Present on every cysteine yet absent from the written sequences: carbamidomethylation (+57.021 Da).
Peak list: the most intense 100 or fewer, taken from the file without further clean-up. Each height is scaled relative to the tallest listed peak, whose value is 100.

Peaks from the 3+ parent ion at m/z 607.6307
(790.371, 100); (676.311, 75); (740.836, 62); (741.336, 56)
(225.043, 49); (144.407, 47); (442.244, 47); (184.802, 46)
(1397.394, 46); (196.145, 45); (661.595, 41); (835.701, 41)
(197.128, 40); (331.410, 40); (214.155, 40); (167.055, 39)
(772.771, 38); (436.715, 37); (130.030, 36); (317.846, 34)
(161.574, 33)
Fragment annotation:
790.371 → y(12)(2+)
676.311 → y(10)(2+)
740.836 → y(11)(2+)
741.336 → y(11)(2+) M+1
442.244 → y(3)-NH3
214.155 → a(2)
Peptide: QIVEEEEEVNYRQR
P(correct): 60%
Runners-up: anything else (40%)
Precursor neutral mass: 1819.870 Da

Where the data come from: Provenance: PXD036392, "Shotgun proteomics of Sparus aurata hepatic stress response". Source organism: Sparus aurata. Recorded for this sample: material: liver; trial: overcrowding; time: 54 days. The digesting enzyme was trypsin. Spectrometer: Q Exactive.